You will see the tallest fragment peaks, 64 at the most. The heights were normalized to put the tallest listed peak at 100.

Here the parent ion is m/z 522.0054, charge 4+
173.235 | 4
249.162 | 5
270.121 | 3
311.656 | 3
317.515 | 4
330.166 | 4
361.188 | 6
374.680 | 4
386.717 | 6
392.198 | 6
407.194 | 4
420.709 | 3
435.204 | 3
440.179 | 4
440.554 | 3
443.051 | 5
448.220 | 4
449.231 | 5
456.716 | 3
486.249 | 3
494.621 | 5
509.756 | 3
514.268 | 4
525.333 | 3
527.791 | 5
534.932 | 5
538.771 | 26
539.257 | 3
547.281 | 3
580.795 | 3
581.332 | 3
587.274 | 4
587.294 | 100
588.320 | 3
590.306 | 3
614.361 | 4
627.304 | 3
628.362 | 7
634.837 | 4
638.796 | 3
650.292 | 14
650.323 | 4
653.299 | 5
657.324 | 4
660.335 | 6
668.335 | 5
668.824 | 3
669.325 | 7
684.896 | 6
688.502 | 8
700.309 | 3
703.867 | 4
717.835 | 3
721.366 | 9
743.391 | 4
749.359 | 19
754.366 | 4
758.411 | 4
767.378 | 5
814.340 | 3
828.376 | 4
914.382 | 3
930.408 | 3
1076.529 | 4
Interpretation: GDKFW[+15.9949]VYPPEKGEEYPK
Reliability: tentative, 40%
Lower-ranked matches: -
Peak labels: y10++ 587.294; y9++ 538.771; b6 749.359; b5 650.292; a6 721.366; y9 1076.529; b4 448.220; b7++ 456.716; y11++ 668.824

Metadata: The specimen is from Bos taurus. Sample details: material: feces; setting: rewilded free-ranging herd, forest and coastal foraging; extract: microbial cell protein, in-gel tryptic digest. Digestion: trypsin. Mass spectrometer used: timsTOF Pro.